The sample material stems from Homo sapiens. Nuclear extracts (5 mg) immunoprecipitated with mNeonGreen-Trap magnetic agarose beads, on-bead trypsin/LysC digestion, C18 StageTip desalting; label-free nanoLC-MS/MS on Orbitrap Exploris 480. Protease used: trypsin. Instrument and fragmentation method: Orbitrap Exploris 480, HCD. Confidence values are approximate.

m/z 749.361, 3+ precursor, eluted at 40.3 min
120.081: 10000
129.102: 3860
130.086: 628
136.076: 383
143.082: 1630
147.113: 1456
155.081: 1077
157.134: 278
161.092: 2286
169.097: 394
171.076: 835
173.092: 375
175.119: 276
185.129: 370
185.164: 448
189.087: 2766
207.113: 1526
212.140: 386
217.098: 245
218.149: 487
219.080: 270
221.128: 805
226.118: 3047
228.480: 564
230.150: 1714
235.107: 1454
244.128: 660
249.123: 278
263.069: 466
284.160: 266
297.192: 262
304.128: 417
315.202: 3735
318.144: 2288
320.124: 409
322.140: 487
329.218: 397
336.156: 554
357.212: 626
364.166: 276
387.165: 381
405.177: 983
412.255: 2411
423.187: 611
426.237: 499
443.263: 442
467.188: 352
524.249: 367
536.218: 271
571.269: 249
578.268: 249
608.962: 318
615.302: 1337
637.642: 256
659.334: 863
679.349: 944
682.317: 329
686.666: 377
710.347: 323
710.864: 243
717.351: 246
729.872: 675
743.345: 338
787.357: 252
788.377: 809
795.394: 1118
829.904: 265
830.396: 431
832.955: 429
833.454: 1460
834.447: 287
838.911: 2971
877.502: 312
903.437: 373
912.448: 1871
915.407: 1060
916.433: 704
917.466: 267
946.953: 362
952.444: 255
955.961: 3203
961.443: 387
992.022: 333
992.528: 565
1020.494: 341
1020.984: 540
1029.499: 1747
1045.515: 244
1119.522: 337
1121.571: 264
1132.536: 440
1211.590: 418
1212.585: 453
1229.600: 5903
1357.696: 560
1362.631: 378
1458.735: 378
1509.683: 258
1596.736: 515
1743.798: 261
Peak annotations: 147.113 is y1, 218.149 is y2, 315.202 is y3, 443.263 is y4, 659.334 is y6, 788.377 is y7, 1045.515 is y9, 1229.600 is y11, 615.302 is y11^2, 1357.696 is y12, 679.349 is y12^2, 1458.735 is y13, 729.872 is y13^2, 795.394 is y14^2, 838.911 is y15^2, 912.448 is y16^2, 955.961 is y17^2, 637.642 is y17^3, 1029.499 is y18^2, 686.666 is y18^3, 189.087 is b2, 336.156 is b3, 423.187 is b4, 129.102 is y1-H2O, 130.086 is y1-NH3, 297.192 is y3-H2O, 426.237 is y4-NH3, 1211.590 is y11-H2O, 829.904 is y15-H2O^2, 830.396 is y15-NH3^2, 903.437 is y16-H2O^2, 946.953 is y17-H2O^2, 1020.494 is y18-H2O^2, 1020.984 is y18-NH3^2, 171.076 is b2-H2O, 318.144 is b3-H2O, 405.177 is b4-H2O, 161.092 is a2, 169.097 is internal PA, 207.113 is internal FS-CO, 212.140 is internal TK-H2O, 217.098 is internal FS-H2O, 219.080 is internal SM, 221.128 is internal TF-CO, 226.118 is internal QP, 230.150 is internal TK, 235.107 is internal FS, 249.123 is internal TF, 304.128 is internal SFS-H2O, 322.140 is internal SFS, 571.269 is internal PSEKE, 120.081 is imm(F), 1212.585 is y11-H2O 13C
Proposed peptides: {"STFSFSMTKPSEKESEQPAK": "99%"}
Mods: none | Formula: C97H152N24O35S | Intensity explained: 75% | Source protein: Nuclear pore complex protein Nup153 (NUP153, P49790) | Position in protein: 1149-1168 | Protein's organism: Homo sapiens | Measured neutral mass: 2245.061 Da | Order not shown by the fragments: S1-T2, P10-S11, E12-K13, S15-E16